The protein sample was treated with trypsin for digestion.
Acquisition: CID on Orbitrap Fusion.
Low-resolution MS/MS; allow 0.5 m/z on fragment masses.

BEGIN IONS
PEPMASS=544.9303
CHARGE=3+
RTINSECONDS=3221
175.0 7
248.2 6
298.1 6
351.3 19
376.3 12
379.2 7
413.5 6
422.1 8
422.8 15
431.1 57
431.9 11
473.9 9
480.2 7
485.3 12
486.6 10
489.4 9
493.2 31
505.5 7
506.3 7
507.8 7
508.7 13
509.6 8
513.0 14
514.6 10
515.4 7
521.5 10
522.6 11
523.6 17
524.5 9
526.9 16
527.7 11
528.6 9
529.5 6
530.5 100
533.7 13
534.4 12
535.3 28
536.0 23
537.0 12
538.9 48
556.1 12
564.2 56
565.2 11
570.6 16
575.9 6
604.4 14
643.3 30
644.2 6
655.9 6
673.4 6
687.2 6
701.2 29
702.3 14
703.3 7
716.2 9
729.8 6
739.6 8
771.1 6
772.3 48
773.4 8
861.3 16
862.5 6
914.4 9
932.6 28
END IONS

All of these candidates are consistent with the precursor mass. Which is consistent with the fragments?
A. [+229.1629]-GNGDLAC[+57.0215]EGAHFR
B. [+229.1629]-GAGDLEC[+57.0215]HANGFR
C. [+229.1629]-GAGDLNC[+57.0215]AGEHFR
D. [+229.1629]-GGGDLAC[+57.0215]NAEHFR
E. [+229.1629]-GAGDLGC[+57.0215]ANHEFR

B = [+229.1629]-GAGDLEC[+57.0215]HANGFR. b and y ions matched in the spectrum: 7 for A, 17 for B, 7 for C, 5 for D and 9 for E.

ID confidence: 99%
Fragment matches: 175.0 [y1], 351.3 [y6++], 379.2 [y3], 431.1 [y7++], 493.2 [y4], 530.5 [b4], 535.3 [b8++], 538.9 [parent-H2O+++], 564.2 [y5], 565.2 [y5 iso1], 570.6 [b9++], 643.3 [b5], 644.2 [b5 iso1], 701.2 [y6], 702.3 [y6 iso1], 729.8 [b12++], 772.3 [b6], 773.4 [b6 iso1], 861.3 [y7], 862.5 [y7 iso1], 914.4 [b7-H2O], 932.6 [b7]